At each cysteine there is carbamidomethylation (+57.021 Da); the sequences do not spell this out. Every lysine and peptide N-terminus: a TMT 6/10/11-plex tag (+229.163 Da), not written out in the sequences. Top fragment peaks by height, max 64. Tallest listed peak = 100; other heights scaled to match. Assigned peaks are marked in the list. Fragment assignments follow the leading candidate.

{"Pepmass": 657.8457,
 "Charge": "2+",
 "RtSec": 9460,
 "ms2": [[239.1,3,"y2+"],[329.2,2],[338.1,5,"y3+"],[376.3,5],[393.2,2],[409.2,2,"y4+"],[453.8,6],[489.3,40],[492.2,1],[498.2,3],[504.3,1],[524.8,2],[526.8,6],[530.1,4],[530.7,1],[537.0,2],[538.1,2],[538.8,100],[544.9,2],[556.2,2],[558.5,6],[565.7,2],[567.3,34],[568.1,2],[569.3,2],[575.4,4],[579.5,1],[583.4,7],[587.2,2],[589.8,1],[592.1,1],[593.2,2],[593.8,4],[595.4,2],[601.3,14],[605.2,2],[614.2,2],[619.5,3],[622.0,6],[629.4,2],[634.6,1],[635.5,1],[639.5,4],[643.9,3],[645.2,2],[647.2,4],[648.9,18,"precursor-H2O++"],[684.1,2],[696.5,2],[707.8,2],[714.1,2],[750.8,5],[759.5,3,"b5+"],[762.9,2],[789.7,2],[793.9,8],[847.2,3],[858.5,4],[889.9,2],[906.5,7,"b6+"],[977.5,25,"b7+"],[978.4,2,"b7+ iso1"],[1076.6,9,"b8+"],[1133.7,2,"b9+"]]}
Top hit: VTQSNFAVGY
P(correct): 0.99
PTMs: only the fixed ones
Elemental formula: C57[13C]4H92N13[15N]O18
Calculated mass: 1313.6819 Da
Matched intensity: 19%
Organism: Rattus norvegicus

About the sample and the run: organism=Rattus norvegicus. The sample: strain: Han Wistar (RjHan:WI); time: 12 weeks on diet; diet: CDAA and CSAA animals mixed in one TMT plex. Digestion: trypsin. Acquired on Orbitrap Fusion Lumos with CID. MS2 resolution: low (0.5 m/z tolerance).